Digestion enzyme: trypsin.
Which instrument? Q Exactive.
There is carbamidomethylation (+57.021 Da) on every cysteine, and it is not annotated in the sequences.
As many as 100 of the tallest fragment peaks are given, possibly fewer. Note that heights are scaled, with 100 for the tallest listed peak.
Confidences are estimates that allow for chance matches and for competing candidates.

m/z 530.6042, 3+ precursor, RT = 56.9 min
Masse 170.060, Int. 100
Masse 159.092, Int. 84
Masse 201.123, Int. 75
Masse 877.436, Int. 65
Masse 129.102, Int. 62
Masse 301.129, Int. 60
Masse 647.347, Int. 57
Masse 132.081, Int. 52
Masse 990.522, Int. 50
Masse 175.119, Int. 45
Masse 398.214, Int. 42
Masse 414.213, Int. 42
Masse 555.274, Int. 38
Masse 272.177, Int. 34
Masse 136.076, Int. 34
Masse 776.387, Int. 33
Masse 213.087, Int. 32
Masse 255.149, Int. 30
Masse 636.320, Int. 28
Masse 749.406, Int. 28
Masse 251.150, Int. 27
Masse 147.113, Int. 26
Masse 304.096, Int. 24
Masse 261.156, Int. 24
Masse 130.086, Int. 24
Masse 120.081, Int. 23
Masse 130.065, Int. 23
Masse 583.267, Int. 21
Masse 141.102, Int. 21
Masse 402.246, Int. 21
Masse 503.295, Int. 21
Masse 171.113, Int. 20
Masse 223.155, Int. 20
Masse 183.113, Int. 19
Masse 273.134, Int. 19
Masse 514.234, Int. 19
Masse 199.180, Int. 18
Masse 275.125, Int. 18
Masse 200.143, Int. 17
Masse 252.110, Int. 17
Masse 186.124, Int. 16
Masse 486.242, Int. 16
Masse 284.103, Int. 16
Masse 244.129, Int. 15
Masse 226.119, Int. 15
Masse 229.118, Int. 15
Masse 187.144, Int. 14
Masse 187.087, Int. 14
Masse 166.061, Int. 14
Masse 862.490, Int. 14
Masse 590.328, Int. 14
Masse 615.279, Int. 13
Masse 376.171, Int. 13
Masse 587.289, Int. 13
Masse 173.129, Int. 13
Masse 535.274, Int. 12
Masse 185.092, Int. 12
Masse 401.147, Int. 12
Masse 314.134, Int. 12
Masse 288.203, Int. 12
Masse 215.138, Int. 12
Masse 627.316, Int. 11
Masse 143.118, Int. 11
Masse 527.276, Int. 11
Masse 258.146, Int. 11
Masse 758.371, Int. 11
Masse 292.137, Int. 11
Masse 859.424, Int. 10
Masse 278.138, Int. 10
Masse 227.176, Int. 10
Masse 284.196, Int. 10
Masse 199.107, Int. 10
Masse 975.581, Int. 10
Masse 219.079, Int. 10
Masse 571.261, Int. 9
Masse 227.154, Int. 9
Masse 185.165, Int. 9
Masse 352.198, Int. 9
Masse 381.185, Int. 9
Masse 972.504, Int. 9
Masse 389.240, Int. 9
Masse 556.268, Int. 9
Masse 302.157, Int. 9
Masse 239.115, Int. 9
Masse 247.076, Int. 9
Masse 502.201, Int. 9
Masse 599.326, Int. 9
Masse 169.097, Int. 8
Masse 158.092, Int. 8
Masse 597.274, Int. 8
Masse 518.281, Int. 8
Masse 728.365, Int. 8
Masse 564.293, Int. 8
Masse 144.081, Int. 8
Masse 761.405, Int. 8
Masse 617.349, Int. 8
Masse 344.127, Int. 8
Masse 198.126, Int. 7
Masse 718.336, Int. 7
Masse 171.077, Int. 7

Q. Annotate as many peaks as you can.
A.
159.092	imm. W
877.436	y8+
647.347	y6+
990.522	y9+
175.119	y1+
414.213	int(IYH)
272.177	a2+
136.076	imm. Y
776.387	y7+
402.246	y3+
503.295	y4+
590.328	y5+
288.203	y2+
859.424	y8-H2O+
352.198	int(HLT)
972.504	y9-H2O+
158.092	y1-NH3+
564.293	y10++

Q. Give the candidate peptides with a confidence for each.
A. {"WIYHLTEGSTNLR": 0.90}

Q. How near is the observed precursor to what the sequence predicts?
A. Calc. m/z 530.6072, error -5.7 ppm.

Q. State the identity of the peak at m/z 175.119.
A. It is y1+ at m/z 175.119: the last residue (R), charge 1+.

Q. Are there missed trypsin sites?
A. Zero missed sites.